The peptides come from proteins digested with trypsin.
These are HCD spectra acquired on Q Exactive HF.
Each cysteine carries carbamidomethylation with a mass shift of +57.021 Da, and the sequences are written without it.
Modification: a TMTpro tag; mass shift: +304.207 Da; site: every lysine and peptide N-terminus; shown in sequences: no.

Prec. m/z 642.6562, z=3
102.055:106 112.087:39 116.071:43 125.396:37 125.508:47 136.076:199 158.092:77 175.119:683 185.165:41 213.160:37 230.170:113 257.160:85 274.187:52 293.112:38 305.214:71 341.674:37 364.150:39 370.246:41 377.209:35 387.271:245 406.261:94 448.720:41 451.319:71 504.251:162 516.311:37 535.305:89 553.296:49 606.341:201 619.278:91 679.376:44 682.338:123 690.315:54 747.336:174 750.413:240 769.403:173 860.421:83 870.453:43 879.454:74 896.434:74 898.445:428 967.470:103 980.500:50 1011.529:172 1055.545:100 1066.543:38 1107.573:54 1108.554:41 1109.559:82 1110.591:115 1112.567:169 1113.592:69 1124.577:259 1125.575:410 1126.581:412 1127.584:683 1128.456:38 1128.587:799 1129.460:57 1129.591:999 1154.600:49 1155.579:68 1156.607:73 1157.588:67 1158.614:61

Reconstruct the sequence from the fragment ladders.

A neutral mass of 1924.947 Da follows from the precursor at m/z 642.6562 with charge 3+.

For the y series, read from the C-terminus and start from water plus a proton (19.018):
y1 175.119: +156.101 = R
y(n) 504.251: +329.132 = a gap, not read here
y(n) 619.278: +115.027 = D
y(n) 690.315: +71.037 = A
y(n) 747.336: +57.021 = G
y(n) 860.421: +113.085 = L/I
What remains between the final y ion and the whole peptide (MH+)? 1065.53 = a gap, not read here

In the b series, reading runs from the N-terminus and begins at a proton (1.007):
b1 406.261: +405.254 = T with the terminal +304.21
b2 553.296: +147.035 = M(+15.99)
b3 682.338: +129.042 = E
b5 896.434: +214.096 = maybe D + V; order not shown
b6 967.470: +71.036 = A
b7 1066.543: +99.073 = V

So far the sequence reads TM[Oxidation]E<gap 214.096>AVLGAD<gap 329.132>R, with masses in place of the unread parts. Leu and Ile weigh the same, so both are written L.

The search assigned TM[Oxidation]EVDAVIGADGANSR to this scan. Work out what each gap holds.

The gap of 214.096 is VD, calculated 214.095.
The gap of 329.132 is GANS, calculated 329.134.
The peptide's calculated mass is 1924.948 Da.

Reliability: 99%
What each peak is:
102.06	imm. E
112.09	imm. R-NH3
158.09	y1-NH3
175.12	y1
305.21	intact tag
406.26	b1
504.25	y5
553.30	b2
619.28	y6
682.34	b3
690.32	y7
747.34	y8
860.42	y9
896.43	b5
967.47	b6
1066.54	b7
Probable co-eluting peptide: TEAYELVR (2+, m/z 642.86): y2 274.19, y3 387.27, y4 516.31, b2 535.31, b3 606.34, y5 679.38, y6 750.41, b4 769.40, y7 879.45, b5 898.45, b6 1011.53, b7 1110.59